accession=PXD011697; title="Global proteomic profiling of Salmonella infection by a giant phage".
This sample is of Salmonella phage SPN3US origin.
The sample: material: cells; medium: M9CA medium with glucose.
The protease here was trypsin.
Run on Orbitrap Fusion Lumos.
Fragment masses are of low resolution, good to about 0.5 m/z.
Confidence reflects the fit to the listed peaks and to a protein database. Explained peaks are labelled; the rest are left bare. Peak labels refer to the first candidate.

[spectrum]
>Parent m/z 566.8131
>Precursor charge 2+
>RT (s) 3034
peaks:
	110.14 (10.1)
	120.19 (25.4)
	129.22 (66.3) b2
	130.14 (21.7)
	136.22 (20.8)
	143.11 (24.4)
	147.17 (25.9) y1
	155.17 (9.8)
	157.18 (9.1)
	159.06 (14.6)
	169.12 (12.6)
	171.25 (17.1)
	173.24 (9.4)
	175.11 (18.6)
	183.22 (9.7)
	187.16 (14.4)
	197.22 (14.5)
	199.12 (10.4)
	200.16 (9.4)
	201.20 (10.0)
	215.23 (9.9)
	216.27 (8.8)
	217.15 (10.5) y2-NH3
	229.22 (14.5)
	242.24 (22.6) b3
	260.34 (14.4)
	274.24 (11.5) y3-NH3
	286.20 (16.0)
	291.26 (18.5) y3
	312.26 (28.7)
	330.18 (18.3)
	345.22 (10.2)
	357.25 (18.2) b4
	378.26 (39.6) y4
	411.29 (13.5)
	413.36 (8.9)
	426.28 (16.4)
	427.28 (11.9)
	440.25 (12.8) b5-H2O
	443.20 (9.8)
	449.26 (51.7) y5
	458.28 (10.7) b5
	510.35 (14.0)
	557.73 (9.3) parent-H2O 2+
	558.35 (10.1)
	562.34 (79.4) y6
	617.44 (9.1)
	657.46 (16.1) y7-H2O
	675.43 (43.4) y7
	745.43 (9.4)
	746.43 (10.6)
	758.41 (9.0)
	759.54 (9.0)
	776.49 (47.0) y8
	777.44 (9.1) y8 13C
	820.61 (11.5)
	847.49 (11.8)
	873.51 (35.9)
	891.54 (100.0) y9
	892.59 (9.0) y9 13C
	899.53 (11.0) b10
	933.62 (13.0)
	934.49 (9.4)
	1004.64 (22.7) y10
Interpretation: AGIDTIIASGSK
Confidence: 99%
PTMs: none; Calculated monoisotopic mass: 1131.6136 Da; Error: -1.7 ppm; Share of listed intensity explained: 52%; Cleavages seen: 10 of 11; Order not fixed by the main ion series: A1-G2